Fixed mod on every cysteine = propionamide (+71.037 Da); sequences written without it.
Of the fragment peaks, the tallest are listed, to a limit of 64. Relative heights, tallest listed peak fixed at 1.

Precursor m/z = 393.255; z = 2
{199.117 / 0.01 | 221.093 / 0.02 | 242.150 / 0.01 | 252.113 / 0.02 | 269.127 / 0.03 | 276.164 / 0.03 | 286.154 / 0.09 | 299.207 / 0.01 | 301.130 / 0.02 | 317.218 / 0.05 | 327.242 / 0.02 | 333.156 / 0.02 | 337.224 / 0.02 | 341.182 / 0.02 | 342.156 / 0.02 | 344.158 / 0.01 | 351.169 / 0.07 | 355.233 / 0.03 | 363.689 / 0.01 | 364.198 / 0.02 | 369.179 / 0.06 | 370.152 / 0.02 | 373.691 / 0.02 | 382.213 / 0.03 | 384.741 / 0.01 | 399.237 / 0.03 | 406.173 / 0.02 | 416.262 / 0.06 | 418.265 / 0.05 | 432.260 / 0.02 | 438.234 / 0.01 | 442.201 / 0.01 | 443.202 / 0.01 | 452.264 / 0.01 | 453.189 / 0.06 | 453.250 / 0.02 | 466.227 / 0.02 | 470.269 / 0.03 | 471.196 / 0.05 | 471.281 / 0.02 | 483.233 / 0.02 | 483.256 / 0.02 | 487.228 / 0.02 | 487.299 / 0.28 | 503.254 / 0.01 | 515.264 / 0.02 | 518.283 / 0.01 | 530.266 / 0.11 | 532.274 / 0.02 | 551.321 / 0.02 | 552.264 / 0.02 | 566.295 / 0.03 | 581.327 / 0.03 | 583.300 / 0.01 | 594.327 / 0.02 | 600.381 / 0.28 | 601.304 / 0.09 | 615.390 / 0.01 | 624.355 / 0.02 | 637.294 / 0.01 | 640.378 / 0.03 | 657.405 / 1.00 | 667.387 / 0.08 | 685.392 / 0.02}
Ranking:
#1 KGLALQR	0.95
Modified residues: none
Cleavages seen: 4 of 6
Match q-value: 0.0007
Source protein: Spectrin alpha chain, non-erythrocytic 1 (SPTAN1, Q13813)
Precursor neutral mass: 784.495 Da
Peak labels:
242.150 → LQ internal
286.154 → y2-NH3
299.207 → b3
355.233 → GLAL internal
384.741 → prec-NH3++
399.237 → y3-NH3
416.262 → y3
470.269 → y4-NH3
487.299 → y4
600.381 → y5
640.378 → y6-NH3
657.405 → y6

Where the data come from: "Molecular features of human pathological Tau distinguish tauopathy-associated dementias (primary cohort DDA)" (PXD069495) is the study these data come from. Sample from Homo sapiens. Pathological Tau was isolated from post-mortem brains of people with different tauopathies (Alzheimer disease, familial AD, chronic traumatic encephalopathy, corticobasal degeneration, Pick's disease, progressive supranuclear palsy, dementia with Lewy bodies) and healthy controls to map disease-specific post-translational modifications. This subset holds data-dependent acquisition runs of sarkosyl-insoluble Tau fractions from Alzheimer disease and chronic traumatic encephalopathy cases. Experimental condition: material: cerebral cortex; clinical group: Alzheimer disease; extract: sarkosyl-insoluble fraction. Protein cleavage by trypsin. Instrument of acquisition: timsTOF Pro.